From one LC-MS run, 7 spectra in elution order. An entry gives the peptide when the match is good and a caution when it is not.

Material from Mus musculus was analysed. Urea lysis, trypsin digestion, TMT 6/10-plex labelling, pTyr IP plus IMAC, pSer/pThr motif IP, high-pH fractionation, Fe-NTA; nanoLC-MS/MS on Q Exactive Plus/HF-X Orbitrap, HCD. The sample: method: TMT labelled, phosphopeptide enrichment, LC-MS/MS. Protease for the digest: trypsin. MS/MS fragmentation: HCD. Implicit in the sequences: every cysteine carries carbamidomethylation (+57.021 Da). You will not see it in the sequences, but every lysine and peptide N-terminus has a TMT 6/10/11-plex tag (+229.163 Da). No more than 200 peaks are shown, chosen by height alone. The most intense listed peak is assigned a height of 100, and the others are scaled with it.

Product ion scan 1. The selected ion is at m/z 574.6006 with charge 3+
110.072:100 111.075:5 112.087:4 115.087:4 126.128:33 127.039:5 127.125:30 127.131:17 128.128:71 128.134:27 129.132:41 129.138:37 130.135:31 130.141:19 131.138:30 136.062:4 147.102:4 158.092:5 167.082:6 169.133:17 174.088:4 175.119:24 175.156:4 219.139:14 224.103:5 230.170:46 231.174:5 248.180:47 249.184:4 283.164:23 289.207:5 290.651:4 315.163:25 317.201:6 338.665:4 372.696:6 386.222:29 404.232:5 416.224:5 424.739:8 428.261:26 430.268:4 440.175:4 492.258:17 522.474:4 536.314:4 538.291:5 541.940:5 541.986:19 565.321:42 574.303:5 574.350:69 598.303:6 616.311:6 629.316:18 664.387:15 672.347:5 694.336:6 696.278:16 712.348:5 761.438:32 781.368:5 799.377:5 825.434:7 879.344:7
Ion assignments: 175.119 = y1; 492.258 = y4; 629.316 = y5; 315.163 = y5^2; 825.434 = y7; 317.201 = b1; 696.278 = b4; 158.092 = y1-17; 428.261 = y4-64; 565.321 = y5-64; 283.164 = y5-64^2; 664.387 = y6-64; 761.438 = y7-64; 386.222 = b2-98; 598.303 = b4-98; 712.348 = b5-98; 799.377 = b6-98; 879.344 = b6-18; 289.207 = a1; 541.940 = prec-98^3; 110.072 = imm. H; 112.087 = imm. R-17; 230.170 = whole tag; 126.128 = tag reporter; 127.125 = tag reporter; 127.131 = tag reporter; 128.128 = tag reporter; 128.134 = tag reporter; 129.132 = tag reporter; 129.138 = tag reporter; 130.135 = tag reporter; 130.141 = tag reporter; 131.138 = tag reporter; 111.075 = imm. H 13C; 231.174 = whole tag 13C
Candidate: SS[+79.9663]PDNSPVHGM[+15.9949]LR
Posterior probability: 85%
Other possibilities: SSPDNS[+79.9663]PVHGM[+15.9949]LR (confidence 15%)
The doubt is over which residue is modified.
Monoisotopic mass: 1720.7807 Da
Source protein: Calcium-activated potassium channel subunit alpha-1 (Kcnma1, Q08460)
Protein positions: 923-935

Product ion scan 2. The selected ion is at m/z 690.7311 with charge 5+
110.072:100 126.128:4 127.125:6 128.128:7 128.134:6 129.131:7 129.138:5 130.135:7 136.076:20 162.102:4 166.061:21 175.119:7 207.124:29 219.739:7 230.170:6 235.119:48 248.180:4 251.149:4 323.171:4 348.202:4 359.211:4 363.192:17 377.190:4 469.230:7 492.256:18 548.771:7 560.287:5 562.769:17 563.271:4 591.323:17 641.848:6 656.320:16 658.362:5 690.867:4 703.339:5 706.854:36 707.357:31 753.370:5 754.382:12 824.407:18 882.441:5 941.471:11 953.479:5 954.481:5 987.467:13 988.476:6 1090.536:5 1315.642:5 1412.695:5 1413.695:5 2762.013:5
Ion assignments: 175.119 = y1; 492.256 = y4; 591.323 = y5; 754.382 = y6; 882.441 = y7; 953.479 = y8; 1090.536 = y9; 1315.642 = y11; 1412.695 = y12; 706.854 = y12^2; 359.211 = b1; 656.320 = b6-98; 753.370 = b7-98; 824.407 = b8-98; 987.467 = b9-98; 562.769 = b10-98^2; 207.124 = internal PH-28; 235.119 = internal PH; 251.149 = internal HL; 323.171 = internal PPQ; 348.202 = internal HLP; 469.230 = internal PHPH; 703.339 = internal PHPHPH; 110.072 = imm. H; 136.076 = imm. Y; 230.170 = whole tag; 126.128 = tag reporter; 127.125 = tag reporter; 128.128 = tag reporter; 128.134 = tag reporter; 129.131 = tag reporter; 129.138 = tag reporter; 130.135 = tag reporter; 563.271 = b10-98^2 13C; 707.357 = y12^2 13C; 954.481 = y8 13C; 988.476 = b9-98 13C; 1413.695 = y12 13C
Candidate: EGGGGS[+79.9663]PAYHLPHPHPHPPQHAQYVGPYR
Posterior probability: 99%
Monoisotopic mass: 3448.6206 Da
Source protein: Serine/threonine-protein kinase BRSK1 (Brsk1, Q5RJI5)
Protein positions: 7-35

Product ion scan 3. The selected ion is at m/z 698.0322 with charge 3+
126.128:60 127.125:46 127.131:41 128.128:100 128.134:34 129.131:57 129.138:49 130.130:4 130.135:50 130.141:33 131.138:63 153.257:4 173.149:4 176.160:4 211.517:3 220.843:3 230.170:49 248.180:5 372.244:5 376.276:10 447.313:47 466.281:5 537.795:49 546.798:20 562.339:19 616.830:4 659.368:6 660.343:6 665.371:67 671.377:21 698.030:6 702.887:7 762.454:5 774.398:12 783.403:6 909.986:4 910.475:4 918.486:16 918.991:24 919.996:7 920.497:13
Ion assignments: 376.276 = y1; 447.313 = y2; 562.339 = y3; 762.454 = y5; 372.244 = b3-98^2; 537.795 = b6-98^2; 616.830 = b8-98^2; 660.343 = b9-98^2; 774.398 = b11-98^2; 665.371 = prec-98^3; 698.030 = prec^3; 230.170 = whole tag; 126.128 = tag reporter; 127.125 = tag reporter; 127.131 = tag reporter; 128.128 = tag reporter; 128.134 = tag reporter; 129.131 = tag reporter; 129.138 = tag reporter; 130.130 = tag reporter; 130.135 = tag reporter; 130.141 = tag reporter; 131.138 = tag reporter
Candidate: S[+79.9663]KSESDASSLDAK
Posterior probability: 45%
Other possibilities: SKS[+79.9663]ESDASSLDAK (confidence 40%); SKSES[+79.9663]DASSLDAK (confidence 10%)
The doubt is over which residue is modified.
Source protein: Ankyrin-2 (Ank2, Q8C8R3)
Protein positions: 3341-3353

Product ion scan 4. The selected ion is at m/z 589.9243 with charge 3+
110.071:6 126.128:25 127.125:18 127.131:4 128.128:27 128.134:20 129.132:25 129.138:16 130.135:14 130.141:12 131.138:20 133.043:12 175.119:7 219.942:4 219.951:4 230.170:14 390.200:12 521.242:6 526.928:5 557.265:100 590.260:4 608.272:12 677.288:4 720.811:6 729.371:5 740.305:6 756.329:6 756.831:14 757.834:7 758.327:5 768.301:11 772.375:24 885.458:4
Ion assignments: 175.119 = y1; 390.200 = b1; 521.242 = b2; 608.272 = b3; 768.301 = b4; 740.305 = a4; 557.265 = prec-98^3; 133.043 = imm. C(cam); 230.170 = whole tag; 126.128 = tag reporter; 127.125 = tag reporter; 127.131 = tag reporter; 128.128 = tag reporter; 128.134 = tag reporter; 129.132 = tag reporter; 129.138 = tag reporter; 130.135 = tag reporter; 130.141 = tag reporter; 131.138 = tag reporter
Candidate: CMSCLPYRES[+79.9663]R
Posterior probability: 75%
Other possibilities: CMSCLPY[+79.9663]RESR (confidence 25%)
The doubt is over which residue is modified.
Source protein: Receptor-type tyrosine-protein phosphatase zeta (Ptprz1, B9EKR1)
Protein positions: 1448-1458

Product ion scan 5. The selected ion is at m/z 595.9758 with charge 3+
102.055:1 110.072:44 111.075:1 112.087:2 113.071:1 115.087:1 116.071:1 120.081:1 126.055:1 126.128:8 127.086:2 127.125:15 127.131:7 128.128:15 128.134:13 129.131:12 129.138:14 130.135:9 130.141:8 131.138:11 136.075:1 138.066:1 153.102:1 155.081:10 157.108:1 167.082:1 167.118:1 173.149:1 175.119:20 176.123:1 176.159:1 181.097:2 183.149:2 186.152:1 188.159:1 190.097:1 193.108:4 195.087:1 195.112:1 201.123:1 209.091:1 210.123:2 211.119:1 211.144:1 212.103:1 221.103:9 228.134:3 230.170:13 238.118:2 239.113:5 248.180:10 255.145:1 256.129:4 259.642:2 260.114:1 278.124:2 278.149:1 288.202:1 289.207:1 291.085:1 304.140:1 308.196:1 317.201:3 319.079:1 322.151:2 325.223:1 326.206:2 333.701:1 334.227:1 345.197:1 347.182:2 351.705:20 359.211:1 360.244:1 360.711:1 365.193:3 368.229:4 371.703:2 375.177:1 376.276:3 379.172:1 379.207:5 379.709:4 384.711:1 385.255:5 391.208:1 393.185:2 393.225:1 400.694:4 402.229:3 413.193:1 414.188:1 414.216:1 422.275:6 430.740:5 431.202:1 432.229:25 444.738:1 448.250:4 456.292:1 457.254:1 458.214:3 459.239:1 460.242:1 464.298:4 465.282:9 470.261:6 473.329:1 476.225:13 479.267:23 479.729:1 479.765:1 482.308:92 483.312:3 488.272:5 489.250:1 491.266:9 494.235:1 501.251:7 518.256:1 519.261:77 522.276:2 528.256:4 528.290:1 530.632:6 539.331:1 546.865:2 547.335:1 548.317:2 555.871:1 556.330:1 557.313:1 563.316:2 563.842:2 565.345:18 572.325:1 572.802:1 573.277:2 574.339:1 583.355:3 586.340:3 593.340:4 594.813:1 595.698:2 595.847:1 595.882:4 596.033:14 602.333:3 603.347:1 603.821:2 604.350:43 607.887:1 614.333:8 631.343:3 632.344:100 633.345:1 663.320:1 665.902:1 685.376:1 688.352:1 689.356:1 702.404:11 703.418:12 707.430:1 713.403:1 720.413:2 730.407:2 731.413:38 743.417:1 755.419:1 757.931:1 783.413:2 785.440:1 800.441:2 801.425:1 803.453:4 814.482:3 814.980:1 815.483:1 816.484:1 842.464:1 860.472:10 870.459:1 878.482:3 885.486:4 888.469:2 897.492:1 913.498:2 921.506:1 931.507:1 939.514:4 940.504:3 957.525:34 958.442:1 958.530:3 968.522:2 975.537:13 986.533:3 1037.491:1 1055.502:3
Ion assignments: 175.119 = y1; 288.202 = y2; 385.255 = y3; 482.308 = y4; 663.320 = y5; 400.694 = y6^2; 958.442 = y8; 479.729 = y8^2; 1055.502 = y9; 528.256 = y9^2; 317.201 = b1; 432.229 = b2; 519.261 = b3; 632.344 = b4; 731.413 = b5; 885.486 = b7; 986.533 = b8; 157.108 = y1-18; 368.229 = y3-17; 464.298 = y4-18; 465.282 = y4-17; 565.345 = y5-98; 702.404 = y6-98; 351.705 = y6-98^2; 803.453 = y7-98; 402.229 = y7-98^2; 860.472 = y8-98; 430.740 = y8-98^2; 957.525 = y9-98; 1037.491 = y9-18; 479.267 = y9-98^2; 414.216 = b2-18; 501.251 = b3-18; 614.333 = b4-18; 713.403 = b5-18; 968.522 = b8-18; 603.821 = b10-98^2; 289.207 = a1; 491.266 = a3; 604.350 = a4; 703.418 = a5; 563.316 = prec-98^3; 127.086 = internal PG-28; 155.081 = internal PG; 167.118 = internal PP-28; 183.149 = internal PI-28; 195.112 = internal PP; 201.123 = internal SL; 211.119 = internal TH-28; 211.144 = internal PI; 221.103 = internal TH-18; 238.118 = internal PGT-18; 239.113 = internal TH; 256.129 = internal PGT; 291.085 = internal HT[+79.9663]-28; 308.196 = internal PPI; 319.079 = internal HT[+79.9663]; 393.185 = internal PGTH; 110.072 = imm. H; 112.087 = imm. R-17; 230.170 = whole tag; 126.128 = tag reporter; 127.125 = tag reporter; 127.131 = tag reporter; 128.128 = tag reporter; 128.134 = tag reporter; 129.131 = tag reporter; 129.138 = tag reporter; 130.135 = tag reporter; 130.141 = tag reporter; 131.138 = tag reporter; 111.075 = imm. H 13C; 176.123 = y1 13C; 479.765 = y9-98^2 13C; 483.312 = y4 13C; 633.345 = b4 13C; 958.530 = y9-98 13C
Candidate: SDSLVPGTHT[+79.9663]PPIR
Posterior probability: 99%
Monoisotopic mass: 1784.9025 Da
Source protein: Phosphatase and actin regulator 1 (Phactr1, Q2M3X8)
Protein positions: 95-108

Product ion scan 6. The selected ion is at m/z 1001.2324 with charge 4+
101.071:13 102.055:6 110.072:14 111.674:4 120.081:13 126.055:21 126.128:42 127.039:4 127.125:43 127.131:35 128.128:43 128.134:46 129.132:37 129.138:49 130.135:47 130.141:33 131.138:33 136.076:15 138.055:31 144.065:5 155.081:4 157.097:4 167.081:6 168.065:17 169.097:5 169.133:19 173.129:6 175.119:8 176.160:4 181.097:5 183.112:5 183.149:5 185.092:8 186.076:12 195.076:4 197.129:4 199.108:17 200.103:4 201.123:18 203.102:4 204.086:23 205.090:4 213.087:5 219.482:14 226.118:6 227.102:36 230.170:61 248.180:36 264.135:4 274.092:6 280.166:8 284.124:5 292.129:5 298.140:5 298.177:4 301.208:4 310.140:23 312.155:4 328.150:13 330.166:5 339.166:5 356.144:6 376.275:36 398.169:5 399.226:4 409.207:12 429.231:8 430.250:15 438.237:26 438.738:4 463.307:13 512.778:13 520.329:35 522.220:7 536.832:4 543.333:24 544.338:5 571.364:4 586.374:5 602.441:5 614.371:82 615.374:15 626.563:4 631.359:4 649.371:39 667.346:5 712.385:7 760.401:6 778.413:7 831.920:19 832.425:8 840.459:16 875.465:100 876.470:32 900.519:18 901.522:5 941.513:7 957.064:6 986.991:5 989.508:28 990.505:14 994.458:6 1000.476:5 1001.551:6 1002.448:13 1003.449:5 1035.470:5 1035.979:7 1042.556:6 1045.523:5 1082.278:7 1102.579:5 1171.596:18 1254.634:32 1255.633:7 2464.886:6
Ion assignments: 376.275 = y1; 463.307 = y2; 520.329 = y3; 649.371 = y4; 778.413 = y5; 875.465 = y6; 438.237 = y6^2; 989.508 = y7; 301.208 = b1; 430.250 = b2; 543.333 = b3; 614.371 = b4; 840.459 = b6; 941.513 = b7; 1042.556 = b8; 1171.596 = b9; 631.359 = y4-18; 760.401 = y5-18; 429.231 = y6-18^2; 1254.634 = b10-98; 586.374 = a4; 169.097 = internal AP; 169.133 = internal PV-28; 173.129 = internal TV-28; 183.112 = internal TV-18; 185.092 = internal TT-18; 197.129 = internal PV; 199.108 = internal PE-28; 200.103 = internal QA; 201.123 = internal TV; 203.102 = internal TT; 227.102 = internal PE; 298.140 = internal APE; 310.140 = internal PET-18; 312.155 = internal ETV-18; 328.150 = internal PET; 330.166 = internal ETV; 356.144 = internal PEE; 101.071 = imm. Q; 102.055 = imm. E; 230.170 = whole tag; 126.128 = tag reporter; 127.125 = tag reporter; 127.131 = tag reporter; 128.128 = tag reporter; 128.134 = tag reporter; 129.132 = tag reporter; 129.138 = tag reporter; 130.135 = tag reporter; 130.141 = tag reporter; 131.138 = tag reporter; 438.738 = y6^2 13C; 544.338 = b3 13C; 615.374 = b4 13C; 876.470 = y6 13C; 990.505 = y7 13C; 1255.633 = b10-98 13C
Candidate: AELAPETTET[+79.9663]PVET[+79.9663]PETVQATDLSLNPEEGSK
Posterior probability: 50%
Other possibilities: AELAPETTET[+79.9663]PVETPET[+79.9663]VQATDLSLNPEEGSK (confidence 10%); AELAPETTET[+79.9663]PVETPETVQAT[+79.9663]DLSLNPEEGSK (confidence 5%); AELAPETTET[+79.9663]PVETPETVQATDLS[+79.9663]LNPEEGSK (confidence 5%)
The doubt is over which residue is modified.

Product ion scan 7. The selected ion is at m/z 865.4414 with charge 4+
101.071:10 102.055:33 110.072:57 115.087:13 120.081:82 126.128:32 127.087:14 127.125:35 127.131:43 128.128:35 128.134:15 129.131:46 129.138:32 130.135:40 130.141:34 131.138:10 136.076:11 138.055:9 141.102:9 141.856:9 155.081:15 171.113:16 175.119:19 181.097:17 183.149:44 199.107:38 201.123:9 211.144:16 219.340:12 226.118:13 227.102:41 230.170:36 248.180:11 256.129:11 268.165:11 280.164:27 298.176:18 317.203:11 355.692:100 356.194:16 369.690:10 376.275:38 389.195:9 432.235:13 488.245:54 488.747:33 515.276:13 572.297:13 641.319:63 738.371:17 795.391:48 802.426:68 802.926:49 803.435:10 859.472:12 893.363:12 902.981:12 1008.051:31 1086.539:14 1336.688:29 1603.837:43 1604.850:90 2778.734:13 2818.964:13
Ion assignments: 175.119 = y1; 432.235 = y3; 1086.539 = y8; 1336.688 = y10; 1603.837 = y13; 802.426 = y13^2; 515.276 = b5; 572.297 = b6; 893.363 = b9; 641.319 = b7-98; 738.371 = b8-98; 795.391 = b9-98; 226.118 = internal AGP; 256.129 = internal GPT; 268.165 = internal LPG; 280.164 = internal PLS-18; 298.176 = internal PLS; 101.071 = imm. Q; 102.055 = imm. E; 110.072 = imm. H; 120.081 = imm. F; 230.170 = whole tag; 126.128 = tag reporter; 127.125 = tag reporter; 127.131 = tag reporter; 128.128 = tag reporter; 128.134 = tag reporter; 129.131 = tag reporter; 129.138 = tag reporter; 130.135 = tag reporter; 130.141 = tag reporter; 131.138 = tag reporter; 802.926 = y13^2 13C; 803.435 = y13^2 13C2
Candidate: GGGGGGS[+79.9663]PGPTAGPEPLSLPGILHFIQHEWAR
Posterior probability: 90%
Monoisotopic mass: 3457.7135 Da
Source protein: Striatin-4 (Strn4, P58404)
Protein positions: 47-78